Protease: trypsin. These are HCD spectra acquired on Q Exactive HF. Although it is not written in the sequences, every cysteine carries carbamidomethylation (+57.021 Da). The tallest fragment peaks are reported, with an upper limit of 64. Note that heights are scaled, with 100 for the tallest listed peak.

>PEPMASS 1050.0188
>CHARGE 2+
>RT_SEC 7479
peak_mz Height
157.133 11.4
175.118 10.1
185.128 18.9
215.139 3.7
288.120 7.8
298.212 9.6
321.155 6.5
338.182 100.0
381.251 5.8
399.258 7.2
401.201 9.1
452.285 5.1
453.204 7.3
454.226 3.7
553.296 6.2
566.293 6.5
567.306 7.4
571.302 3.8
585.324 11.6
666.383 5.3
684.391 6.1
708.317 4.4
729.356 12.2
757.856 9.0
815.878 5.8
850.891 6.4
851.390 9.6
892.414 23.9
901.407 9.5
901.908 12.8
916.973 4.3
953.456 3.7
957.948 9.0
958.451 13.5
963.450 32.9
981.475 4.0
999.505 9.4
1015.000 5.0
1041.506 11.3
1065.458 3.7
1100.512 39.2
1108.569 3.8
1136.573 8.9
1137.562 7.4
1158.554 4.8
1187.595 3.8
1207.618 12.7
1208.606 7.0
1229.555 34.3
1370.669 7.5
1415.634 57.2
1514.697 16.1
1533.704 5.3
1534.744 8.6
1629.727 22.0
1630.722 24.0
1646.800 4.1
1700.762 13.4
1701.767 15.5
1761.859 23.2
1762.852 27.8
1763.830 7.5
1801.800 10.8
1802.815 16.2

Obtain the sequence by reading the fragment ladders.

Charge 2+ and m/z 1050.0188 put the neutral mass of the precursor at 2098.023 Da.

y series, read from the C-terminus, starting from water plus a proton (19.018):
y1 175.118: +156.100 = R
y2 338.182: +163.064 = Y
y3 453.204: +115.022 = D
y4 566.293: +113.089 = L/I
y5 729.356: +163.063 = Y
y6 892.414: +163.058 = Y
y7 963.450: +71.036 = A
y8 1100.512: +137.062 = H
y9 1229.555: +129.043 = E
y10 1415.634: +186.079 = W
y11 1514.697: +99.063 = V
y12 1629.727: +115.030 = D
y13 1700.762: +71.035 = A
y14 1801.800: +101.038 = T
Step from the last y ion to MH+: 297.23 = a gap, left open

b ions, from the N-terminus, starting at a proton (1.007):
b2 185.128: +184.121 = perhaps A + L/I (order unknown)
b3 298.212: +113.084 = L/I
b4 399.258: +101.046 = T
b? 585.324: +186.066 = perhaps W, or A + D, or E + G (order unknown)
b? 684.391: +99.067 = V
b? 999.505: +315.114 = perhaps E + W (order unknown)
b? 1136.573: +137.068 = H
b? 1207.618: +71.045 = A
b? 1370.669: +163.051 = Y
b? 1646.800: +276.131 = perhaps E + F, or L/I + Y (order unknown)
Step from the last b ion to MH+ less water: 434.22 = a gap, left open

What the steps support is <gap 184.121>LTADVWEHAYYLDYR; they leave the rest open. I and L are not distinguished.

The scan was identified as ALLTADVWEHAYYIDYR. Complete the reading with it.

AL accounts for the 184.121 gap (calc. 184.121).
Calculated mass 2098.016 Da; observed 2098.023 Da.

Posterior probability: 99%
Peak labels: a2 157.13, y1 175.12, b2 185.13, internal LT 215.14, internal TAD 288.12, b3 298.21, y2-NH3 321.16, y2 338.18, b4-H2O 381.25, b4 399.26, internal LTAD 401.20, b5-H2O 452.29, y3 453.20, y4 566.29, b6-H2O 567.31, b6 585.32, b7-H2O 666.38, b7 684.39, y10(2+) 708.32, y5 729.36, y11(2+) 757.86, y13(2+) 850.89, y13(2+) isotope 851.39, y6 892.41, y14(2+) 901.41, y14(2+) isotope 901.91, y15(2+) 957.95, y15(2+) isotope 958.45, y7 963.45, b9 999.51, p-NH3(2+) 1041.51, y8 1100.51, a10 1108.57, b10 1136.57, b11 1207.62, y9 1229.56, b12 1370.67, y10 1415.63, y11 1514.70, y12 1629.73, y12 isotope 1630.72, b14 1646.80, y13 1700.76, y13 isotope 1701.77, b15 1761.86, b15 isotope 1762.85, y14 1801.80, y14 isotope 1802.82